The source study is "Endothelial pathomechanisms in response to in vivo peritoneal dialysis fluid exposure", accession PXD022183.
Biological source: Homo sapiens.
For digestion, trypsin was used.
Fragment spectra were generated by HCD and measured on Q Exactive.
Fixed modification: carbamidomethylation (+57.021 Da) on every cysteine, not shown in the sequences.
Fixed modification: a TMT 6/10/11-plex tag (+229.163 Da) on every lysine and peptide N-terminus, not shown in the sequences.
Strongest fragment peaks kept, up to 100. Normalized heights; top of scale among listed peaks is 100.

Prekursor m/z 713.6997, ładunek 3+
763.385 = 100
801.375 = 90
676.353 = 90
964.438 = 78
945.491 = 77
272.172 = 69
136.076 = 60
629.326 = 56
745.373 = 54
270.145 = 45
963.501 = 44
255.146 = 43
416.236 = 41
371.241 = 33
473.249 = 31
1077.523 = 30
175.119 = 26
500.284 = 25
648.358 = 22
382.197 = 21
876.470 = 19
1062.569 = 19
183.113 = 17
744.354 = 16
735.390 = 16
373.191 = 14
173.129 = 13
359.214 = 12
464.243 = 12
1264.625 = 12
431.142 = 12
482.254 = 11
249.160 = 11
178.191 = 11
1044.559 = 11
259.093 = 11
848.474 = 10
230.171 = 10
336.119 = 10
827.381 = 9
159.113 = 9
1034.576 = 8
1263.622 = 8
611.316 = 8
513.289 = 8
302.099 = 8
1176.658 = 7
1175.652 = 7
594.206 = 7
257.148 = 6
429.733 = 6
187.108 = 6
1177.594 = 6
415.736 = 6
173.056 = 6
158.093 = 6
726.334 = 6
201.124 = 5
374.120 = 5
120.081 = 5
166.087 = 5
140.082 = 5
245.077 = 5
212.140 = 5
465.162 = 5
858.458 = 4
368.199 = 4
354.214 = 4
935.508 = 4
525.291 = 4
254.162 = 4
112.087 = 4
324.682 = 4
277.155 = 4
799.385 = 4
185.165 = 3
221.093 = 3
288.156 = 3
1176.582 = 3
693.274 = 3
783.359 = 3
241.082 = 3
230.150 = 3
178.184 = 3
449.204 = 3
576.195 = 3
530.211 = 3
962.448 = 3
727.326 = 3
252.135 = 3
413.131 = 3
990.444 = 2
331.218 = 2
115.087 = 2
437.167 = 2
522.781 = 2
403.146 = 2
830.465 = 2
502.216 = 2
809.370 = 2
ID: EGPYSISVLYGDEEVPR [high, 99%]
Mods: only the fixed ones
Formula: C93[13C]4H148N21[15N]O32
Error: +1.8 ppm
Cleavages seen: 16 of 16
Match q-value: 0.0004
Protein: Filamin-A (FLNA, P21333)
Taxon: Homo sapiens
Order not fixed by the main ion series: none
Peak annotations: {"175.119": "y1", "272.172": "y2", "371.241": "y3", "500.284": "y4", "629.326": "y5", "744.354": "y6", "801.375": "y7", "964.438": "y8", "1077.523": "y9", "1176.582": "y10", "1263.622": "y11", "359.214": "b1", "416.236": "b2", "513.289": "b3", "676.353": "b4", "763.385": "b5", "876.470": "b6", "963.501": "b7", "1062.569": "b8", "1175.652": "b9", "158.093": "y1-NH3", "254.162": "y2-H2O", "255.146": "y2-NH3", "354.214": "y3-NH3", "611.316": "y5-H2O", "727.326": "y6-NH3", "783.359": "y7-H2O", "745.373": "b5-H2O", "858.458": "b6-H2O", "945.491": "b7-H2O", "1044.559": "b8-H2O", "331.218": "a1", "648.358": "a4", "735.390": "a5", "848.474": "a6", "935.508": "a7", "1034.576": "a8", "159.113": "int(SV-CO)", "173.056": "int(GD)", "173.129": "int(SI-CO)", "183.113": "int(SI-H2O)", "187.108": "int(SV)", "201.124": "int(SI)", "221.093": "int(YG)", "241.082": "int(EE-H2O)", "245.077": "int(DE)", "249.160": "int(LY-CO)", "259.093": "int(EE)", "270.145": "int(SIS-H2O)", "277.155": "int(LY)", "288.156": "int(SIS)", "302.099": "int(GDE)", "336.119": "int(YGD)", "374.120": "int(DEE)", "431.142": "int(GDEE)", "449.204": "int(LYGD)", "465.162": "int(YGDE)", "112.087": "R-NH3 immonium", "136.076": "Y immonium", "230.171": "intact tag", "1176.658": "b9 isotope", "1264.625": "y11 isotope"}